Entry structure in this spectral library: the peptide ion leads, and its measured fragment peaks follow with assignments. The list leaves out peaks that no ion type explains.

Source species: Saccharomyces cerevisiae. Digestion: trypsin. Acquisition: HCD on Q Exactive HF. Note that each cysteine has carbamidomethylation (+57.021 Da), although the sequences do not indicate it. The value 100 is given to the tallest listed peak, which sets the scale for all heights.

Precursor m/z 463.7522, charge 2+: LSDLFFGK
120.08 100 [immonium F]
129.10 10 [y1-H2O]
147.11 8 [y1]
173.13 10 [a2]
201.12 15 [b2]
204.13 11 [y2]
316.15 9 [b3]
351.20 18 [y3]
498.27 7 [y4]
611.36 5 [y5]
726.38 6 [y6]
Probability correct: 99%